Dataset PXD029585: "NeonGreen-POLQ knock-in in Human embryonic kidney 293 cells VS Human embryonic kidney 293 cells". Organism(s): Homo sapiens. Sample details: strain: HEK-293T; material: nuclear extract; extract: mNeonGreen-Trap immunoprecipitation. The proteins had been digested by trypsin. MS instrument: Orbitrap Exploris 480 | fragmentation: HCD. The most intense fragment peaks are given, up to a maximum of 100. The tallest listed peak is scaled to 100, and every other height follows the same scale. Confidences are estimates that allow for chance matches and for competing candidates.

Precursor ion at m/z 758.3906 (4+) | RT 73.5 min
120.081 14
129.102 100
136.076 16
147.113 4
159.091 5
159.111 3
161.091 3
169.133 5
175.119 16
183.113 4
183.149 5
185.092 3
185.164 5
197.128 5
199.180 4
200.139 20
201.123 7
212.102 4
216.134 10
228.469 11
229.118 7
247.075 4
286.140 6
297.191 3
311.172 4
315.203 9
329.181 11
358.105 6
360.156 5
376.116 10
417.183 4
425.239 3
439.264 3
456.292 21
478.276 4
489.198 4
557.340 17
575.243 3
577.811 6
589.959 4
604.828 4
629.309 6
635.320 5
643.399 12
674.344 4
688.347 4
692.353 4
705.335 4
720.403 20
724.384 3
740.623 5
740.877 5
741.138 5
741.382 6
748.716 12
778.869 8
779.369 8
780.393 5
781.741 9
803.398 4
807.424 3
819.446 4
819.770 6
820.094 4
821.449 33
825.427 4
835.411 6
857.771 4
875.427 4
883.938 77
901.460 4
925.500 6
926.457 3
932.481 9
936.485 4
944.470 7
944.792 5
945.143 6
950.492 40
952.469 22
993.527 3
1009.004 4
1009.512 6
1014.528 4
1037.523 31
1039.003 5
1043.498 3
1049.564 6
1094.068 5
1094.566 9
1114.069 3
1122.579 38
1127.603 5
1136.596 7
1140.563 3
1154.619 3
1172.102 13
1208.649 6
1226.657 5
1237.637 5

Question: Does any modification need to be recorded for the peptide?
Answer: None to report.

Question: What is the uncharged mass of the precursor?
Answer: Multiplying (m/z − 1.00728) by 4 gives a neutral mass of 3029.533 Da.

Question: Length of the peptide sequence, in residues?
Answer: Residues: 26.

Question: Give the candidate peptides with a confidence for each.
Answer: AKEMDLVGLGLHPLFSSRFEEEELQR, 99%

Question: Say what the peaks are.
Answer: immonium F 120.081 | y1 175.119 | b2-17 183.113 | b2 200.139 | b3-18 311.172 | b3 329.181 | int EMD-18 358.105 | int MDL 360.156 | int EMD 376.116 | int EMDL 489.198 | b5 575.243 | y15^3 635.320 | y5 674.344 | b6 688.347 | y11^2 705.335 | y25^4 740.623 | y25^4 isotope 740.877 | y19^3 748.716 | y12^2 778.869 | y12^2 isotope 779.369 | y20^3 781.741 | y6 803.398 | y21^3 819.446 | y13^2 835.411 | y22^3 857.771 | y14-17^2 875.427 | y14^2 883.938 | y23^3 901.460 | y24^3 944.470 | y15^2 952.469 | y16^2 1009.004 | y16^2 isotope 1009.512 | b10 1014.528 | y17^2 1037.523 | y18^2 1094.068 | y18^2 isotope 1094.566 | y19-17^2 1114.069 | y19^2 1122.579 | b11 1127.603 | y20^2 1172.102
Probable second peptide in the scan: SKVPVLDEGLTSVETYTPAIR, 3+, precursor 759.08. Ions: b2 216.134 | b3 315.203 | y4 456.292 | y5 557.340 | y6 720.403 | y7 821.449 | b9 925.500 | y8 950.492 | y9 1049.564 | y10 1136.596 | b12 1226.657 | y11 1237.637